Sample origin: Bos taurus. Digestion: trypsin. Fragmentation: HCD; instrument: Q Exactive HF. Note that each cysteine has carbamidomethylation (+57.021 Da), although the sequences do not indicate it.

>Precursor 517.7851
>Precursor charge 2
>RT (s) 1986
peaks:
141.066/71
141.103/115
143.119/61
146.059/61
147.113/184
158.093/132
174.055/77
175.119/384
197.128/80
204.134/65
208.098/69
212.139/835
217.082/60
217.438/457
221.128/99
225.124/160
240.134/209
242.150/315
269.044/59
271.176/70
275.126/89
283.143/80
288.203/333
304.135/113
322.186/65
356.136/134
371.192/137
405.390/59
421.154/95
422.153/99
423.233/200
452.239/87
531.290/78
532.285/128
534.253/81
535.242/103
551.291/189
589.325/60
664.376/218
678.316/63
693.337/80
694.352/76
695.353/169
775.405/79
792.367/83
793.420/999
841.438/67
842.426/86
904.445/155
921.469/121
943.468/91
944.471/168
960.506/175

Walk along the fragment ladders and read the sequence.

The precursor, m/z 517.7851 with charge state 2+, has neutral mass 1033.556 Da.

In the y series, reading runs from the C-terminus and begins at water plus a proton (19.018):
y1 175.119: +156.101 = R
y2 322.186: +147.067 = F
y3 423.233: +101.047 = T
y4 551.291: +128.058 = Q
y5 664.376: +113.085 = L/I
y6 793.420: +129.044 = E
y7 921.469: +128.049 = Q
Last y ion to whole peptide (MH+): 113.09 = L/I

From a start of one proton (1.007), the b ions read from the N-terminal end:
b2 242.150: +241.143 = a gap consistent with L/I + Q
b3 371.192: +129.042 = E

Matched peptide: IQEIQTFR. Calculated mass: 1033.556 Da. Caveat: nothing in these steps tells L from I.

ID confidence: confident, 99%
Matched peaks: 158.093 y1-NH3, 175.119 y1, 225.124 b2-NH3, 242.150 b2, 322.186 y2, 371.192 b3, 423.233 y3, 452.239 y7-H2O^2, 551.291 y4, 664.376 y5, 775.405 y6-H2O, 793.420 y6, 904.445 y7-NH3, 921.469 y7